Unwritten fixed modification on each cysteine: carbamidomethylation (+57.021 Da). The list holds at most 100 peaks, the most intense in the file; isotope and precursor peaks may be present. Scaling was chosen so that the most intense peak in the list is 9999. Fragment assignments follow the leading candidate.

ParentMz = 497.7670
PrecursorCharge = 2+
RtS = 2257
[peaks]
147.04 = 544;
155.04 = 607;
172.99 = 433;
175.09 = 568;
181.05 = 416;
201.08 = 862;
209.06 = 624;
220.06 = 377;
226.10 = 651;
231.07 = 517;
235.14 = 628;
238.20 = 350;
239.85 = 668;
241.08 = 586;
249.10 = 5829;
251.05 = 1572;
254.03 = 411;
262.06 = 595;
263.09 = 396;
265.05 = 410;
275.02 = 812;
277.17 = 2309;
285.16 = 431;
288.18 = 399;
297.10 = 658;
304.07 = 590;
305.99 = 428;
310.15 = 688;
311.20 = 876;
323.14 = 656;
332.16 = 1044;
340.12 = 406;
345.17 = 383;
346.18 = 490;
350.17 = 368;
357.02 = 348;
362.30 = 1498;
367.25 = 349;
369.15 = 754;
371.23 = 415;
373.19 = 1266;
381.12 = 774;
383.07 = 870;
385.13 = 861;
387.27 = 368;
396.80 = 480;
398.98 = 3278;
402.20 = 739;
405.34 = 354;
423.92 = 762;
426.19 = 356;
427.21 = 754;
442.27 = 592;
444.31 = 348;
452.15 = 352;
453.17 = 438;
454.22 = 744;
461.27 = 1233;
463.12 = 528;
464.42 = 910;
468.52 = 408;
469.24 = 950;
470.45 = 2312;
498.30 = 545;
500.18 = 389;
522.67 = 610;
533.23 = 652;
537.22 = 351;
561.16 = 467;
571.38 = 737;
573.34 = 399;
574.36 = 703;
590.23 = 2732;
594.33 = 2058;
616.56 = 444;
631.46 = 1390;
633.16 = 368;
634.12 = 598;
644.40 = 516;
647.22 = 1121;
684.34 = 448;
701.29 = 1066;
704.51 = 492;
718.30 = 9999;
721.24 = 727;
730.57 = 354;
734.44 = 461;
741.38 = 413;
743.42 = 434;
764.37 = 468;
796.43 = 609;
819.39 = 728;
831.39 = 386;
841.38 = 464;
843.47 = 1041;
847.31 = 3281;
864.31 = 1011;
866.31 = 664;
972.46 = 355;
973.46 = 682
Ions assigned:
mz,ion
147.04,y1
275.02,y2
362.30,y3
461.27,y4
590.23,y5
718.30,y6
277.17,b2
345.17,y3-NH3
701.29,y6-NH3
387.27,b3-H2O
249.10,a2
Match: YLQEVSQK [high]
Monoisotopic mass: 993.5131 Da; Backbone bonds with an ion: 6 of 7; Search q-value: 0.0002

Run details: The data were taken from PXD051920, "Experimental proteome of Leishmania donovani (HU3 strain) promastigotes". This sample is of Leishmania donovani origin. Experimental condition: strain: HU3; material: promastigote cells; time: mid-logarithmic growth phase; medium: RPMI with 10% fetal bovine serum and hemin. Protease: trypsin. MS used: LTQ Orbitrap Velos. MS2 resolution: low (0.5 m/z tolerance).